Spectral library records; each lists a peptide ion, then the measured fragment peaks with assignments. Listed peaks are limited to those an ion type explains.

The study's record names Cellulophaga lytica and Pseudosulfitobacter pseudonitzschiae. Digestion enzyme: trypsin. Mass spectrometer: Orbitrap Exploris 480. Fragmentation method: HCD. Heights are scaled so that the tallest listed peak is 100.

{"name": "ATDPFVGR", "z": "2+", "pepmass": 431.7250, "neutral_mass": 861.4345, "mz_array": [120.081, 129.114, 145.097, 155.082, 173.092, 175.119, 185.092, 189.087, 199.072, 213.088, 217.082, 217.135, 232.140, 245.128, 270.108, 288.169, 314.181, 331.208, 345.684, 360.155, 478.277, 558.304, 575.330, 690.357, 791.405], "intensity_array": [3, 1, 16, 15, 11, 3, 3, 3, 3, 2, 6, 4, 7, 3, 14, 34, 1, 11, 3, 1, 20, 4, 100, 22, 2], "ion": ["imm. F", "imm. R", "a2", "b2-H2O", "b2", "y1", "int DP-CO", "int TD-CO", "int TD-H2O", "int DP", "int TD", "int PF-CO", "y2", "int PF", "b3-H2O", "y5++", "y3-NH3", "y3", "y6++", "int DPF", "y4", "y5-NH3", "y5", "y6", "y7"]}
Confidence: confident, 99%

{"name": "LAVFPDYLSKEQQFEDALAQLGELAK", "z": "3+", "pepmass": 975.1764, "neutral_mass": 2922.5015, "mz_array": [120.081, 129.102, 130.086, 147.112, 157.133, 171.113, 185.129, 213.087, 218.151, 219.149, 247.144, 284.197, 300.155, 318.181, 331.235, 360.156, 376.151, 403.271, 431.265, 460.278, 489.236, 517.299, 576.267, 630.382, 704.364, 741.408, 758.442, 806.405, 829.479, 942.567, 959.496, 959.998, 1003.015, 1013.599, 1059.573, 1128.627, 1141.104, 1198.605, 1199.104, 1238.134, 1238.620, 1247.131, 1257.669, 1320.672, 1404.742, 1405.743, 1532.802, 1533.815, 1660.870], "intensity_array": [20, 4, 3, 5, 19, 3, 83, 9, 8, 16, 6, 100, 4, 6, 11, 3, 15, 22, 13, 6, 10, 27, 8, 20, 7, 6, 20, 3, 46, 18, 4, 6, 11, 20, 4, 19, 8, 6, 13, 4, 21, 49, 16, 10, 13, 13, 4, 4, 3], "ion": ["imm. F", "y1-H2O", "y1-NH3", "y1", "a2", "int AV", "b2", "int PD", "y2", "int VF-CO", "int VF", "b3", "int DAL", "int AVF", "y3", "int FPD", "int PDY", "a4", "b4", "y4", "int PDYL", "y5", "int PDYLS", "y6", "int PDYLSK", "y7-NH3", "y7", "b7", "y8", "y9", "y17++", "y17++ iso1", "y18++", "y10", "y19++", "y11", "y20++", "y21++", "y21++ iso1", "y22-H2O++", "y22-NH3++", "y22++", "y12", "y23++", "y13", "y13 iso1", "y14", "y14 iso1", "y15"]}
Confidence: confident, 99%

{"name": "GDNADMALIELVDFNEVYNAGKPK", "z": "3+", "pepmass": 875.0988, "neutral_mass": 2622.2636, "mz_array": [120.081, 129.102, 130.086, 136.076, 147.113, 173.056, 244.165, 287.099, 318.112, 330.142, 356.219, 358.135, 427.258, 431.197, 456.138, 473.162, 614.362, 740.875, 777.429, 797.416, 797.923, 861.937, 918.487, 975.028, 1005.531, 1119.573, 1133.581, 1249.633, 1266.643, 1381.681, 1480.742, 1593.827, 1722.882], "intensity_array": [43, 84, 13, 14, 24, 13, 36, 24, 19, 17, 31, 21, 18, 18, 17, 15, 24, 14, 36, 14, 15, 20, 25, 17, 18, 100, 18, 21, 25, 59, 35, 14, 16], "ion": ["imm. F", "y1-H2O", "y1-NH3", "imm. Y", "y1", "b2", "y2", "b3", "int ADM", "a4", "int LIE", "b4", "int ALIE", "int DMAL", "b5-NH3", "b5", "y6", "y13++", "y7", "y14++", "y14++ iso1", "y15++", "y16++", "y17++", "y9", "y10", "y20++", "y11-NH3", "y11", "y12", "y13", "y14", "y15"]}
Confidence: confident, 99%

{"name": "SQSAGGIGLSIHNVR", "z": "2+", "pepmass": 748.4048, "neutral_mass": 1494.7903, "mz_array": [175.119, 188.103, 198.088, 199.071, 216.098, 273.120, 274.187, 285.120, 286.105, 303.130, 356.156, 374.167, 388.231, 413.177, 431.188, 448.261, 470.196, 471.189, 488.208, 504.803, 508.268, 525.290, 533.313, 561.824, 573.298, 583.282, 597.343, 601.294, 631.855, 638.374, 640.311, 640.859, 658.316, 695.880, 696.381, 704.883, 705.384, 725.406, 739.399, 739.898, 753.391, 771.399, 838.493, 878.490, 895.512, 1008.596, 1065.621, 1105.618, 1122.638, 1193.674, 1222.622, 1262.697, 1263.686, 1280.708, 1321.677], "intensity_array": [10, 4, 3, 5, 48, 7, 5, 15, 2, 17, 12, 2, 15, 4, 3, 4, 8, 4, 7, 2, 2, 28, 4, 8, 9, 5, 7, 5, 4, 11, 3, 18, 2, 2, 4, 2, 2, 37, 11, 12, 3, 2, 13, 4, 100, 16, 21, 2, 57, 24, 3, 2, 2, 45, 2], "ion": ["y1", "a2", "b2-H2O", "b2-NH3", "b2", "int SAGG", "y2", "b3-H2O", "b3-NH3", "b3", "b4-H2O", "b4", "y3", "b5-H2O", "b5", "y8++", "b6-H2O", "b6-NH3", "b6", "y9++", "y4-NH3", "y4", "y10++", "y11++", "a7", "b7-H2O", "y12++", "b7", "y13-H2O++", "y5", "b8-H2O", "y13++", "b8", "y14-H2O++", "y14-NH3++", "y14++", "y14++ iso1", "y6", "p-H2O++", "p-NH3++", "b9-H2O", "b9", "y7", "y8-NH3", "y8", "y9", "y10", "y11-NH3", "y11", "y12", "b13", "y13-H2O", "y13-NH3", "y13", "b14"]}
Confidence: confident, 99%

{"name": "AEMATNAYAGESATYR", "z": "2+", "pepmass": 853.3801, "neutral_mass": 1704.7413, "mz_array": [104.053, 136.077, 173.092, 175.090, 175.119, 201.087, 203.085, 217.083, 287.138, 304.132, 314.117, 332.127, 338.182, 363.168, 375.172, 403.164, 422.200, 439.229, 486.206, 504.214, 510.263, 597.298, 600.251, 601.232, 618.253, 671.277, 672.272, 689.296, 726.348, 783.364, 836.397, 1017.466, 1088.505, 1185.518, 1202.544, 1303.600, 1357.624, 1374.637], "intensity_array": [18, 3, 16, 4, 12, 52, 6, 7, 5, 7, 3, 30, 5, 6, 10, 16, 4, 9, 4, 7, 6, 28, 7, 11, 4, 7, 10, 20, 7, 73, 11, 100, 53, 6, 56, 44, 6, 20], "ion": ["imm. M", "imm. Y", "a2", "int MA-CO", "y1", "b2", "int MA", "int ES", "int ATN", "a3", "b3-H2O", "b3", "y2", "int AYAG", "a4", "b4", "y3-NH3", "y3", "b5-H2O", "b5", "y4", "y5", "b6-H2O", "b6-NH3", "b6", "b7-H2O", "b7-NH3", "b7", "y6", "y7", "y8-H2O", "y9", "y10", "y11-NH3", "y11", "y12", "y13-NH3", "y13"]}
Confidence: confident, 99%